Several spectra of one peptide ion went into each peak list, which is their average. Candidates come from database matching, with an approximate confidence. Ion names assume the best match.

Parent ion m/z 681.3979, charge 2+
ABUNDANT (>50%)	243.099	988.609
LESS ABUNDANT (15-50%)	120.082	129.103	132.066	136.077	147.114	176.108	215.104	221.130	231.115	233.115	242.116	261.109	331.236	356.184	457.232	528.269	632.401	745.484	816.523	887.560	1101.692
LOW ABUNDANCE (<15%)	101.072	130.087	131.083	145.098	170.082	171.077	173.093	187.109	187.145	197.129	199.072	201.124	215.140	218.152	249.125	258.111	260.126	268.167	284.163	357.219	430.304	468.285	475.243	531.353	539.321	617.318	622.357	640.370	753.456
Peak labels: {"147.114": "y1 +K", "218.152": "y2 +A", "331.236": "y3 +L", "430.304": "y4 +V", "531.353": "y5 +T", "632.401": "y6 +T", "745.484": "y7 +I", "816.523": "y8 +A", "887.560": "y9 +A", "988.609": "y10 +T", "1101.692": "y11 +L", "261.109": "b2 +[Carboxymethyl]-TT", "475.243": "b4 +LT", "617.318": "b6 +AA", "129.103": "y1-H2O", "130.087": "y1-NH3", "201.124": "y2-NH3", "243.099": "b2-H2O", "356.184": "b3-H2O", "457.232": "b4-H2O", "528.269": "b5-H2O", "132.066": "a1", "233.115": "a2", "145.098": "int. TA-CO", "173.093": "int. TA", "187.145": "int. TL-CO", "197.129": "int. TL-H2O", "215.140": "int. TL", "357.219": "int. LTAA"}
Best match: [Carboxymethyl]-TTLTAAITTVLAK
Certainty: 0.99
Mods: carboxymethylation on the N-terminus
Molecular formula: C60H108N14O21
Explained intensity: 70%

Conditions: The sample is from Escherichia coli. Note that fragmentation was by HCD.